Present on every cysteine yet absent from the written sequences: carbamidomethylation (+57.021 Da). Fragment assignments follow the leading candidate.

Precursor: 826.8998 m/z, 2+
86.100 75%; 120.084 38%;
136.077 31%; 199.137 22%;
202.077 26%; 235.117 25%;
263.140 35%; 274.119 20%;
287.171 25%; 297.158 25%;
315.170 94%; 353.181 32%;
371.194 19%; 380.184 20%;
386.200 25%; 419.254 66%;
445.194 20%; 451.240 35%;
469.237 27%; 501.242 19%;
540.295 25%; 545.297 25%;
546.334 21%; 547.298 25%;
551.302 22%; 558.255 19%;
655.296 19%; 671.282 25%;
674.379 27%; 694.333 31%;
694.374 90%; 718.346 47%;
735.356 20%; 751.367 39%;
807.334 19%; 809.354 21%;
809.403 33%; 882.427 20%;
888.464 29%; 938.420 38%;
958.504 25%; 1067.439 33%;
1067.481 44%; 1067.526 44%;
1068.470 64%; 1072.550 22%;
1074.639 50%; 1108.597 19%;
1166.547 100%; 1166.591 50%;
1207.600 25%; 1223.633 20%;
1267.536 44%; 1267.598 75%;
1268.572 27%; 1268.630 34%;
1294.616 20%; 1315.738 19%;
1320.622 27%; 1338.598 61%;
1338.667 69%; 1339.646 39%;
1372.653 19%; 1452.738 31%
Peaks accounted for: 547.298 is y(4), 694.374 is y(5), 809.403 is y(6), 938.420 is y(7), 1067.481 is y(8), 1166.547 is y(9), 1267.598 is y(10), 315.170 is b(3), 386.200 is b(4), 1320.622 is y(11)-H2O, 297.158 is b(3)-H2O, 469.237 is b(5)-H2O, 287.171 is a(3), 120.084 is imm. F
Putative peptide: NSLATVEEDFQPFR
Assignment confidence: firm, 99%
Not ruled out: -
Mods: none | Elemental formula: C73H109N19O25 | Bonds covered: 8 of 13 | Species: Homo sapiens | Neutral mass: 1651.785 Da

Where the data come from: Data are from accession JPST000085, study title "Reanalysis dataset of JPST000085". Taxon: Homo sapiens. Recorded for this sample: strain: 585A1 induced pluripotent stem cell line; material: cells. Proteins were cut into peptides with trypsin. Spectra from TripleTOF 5600.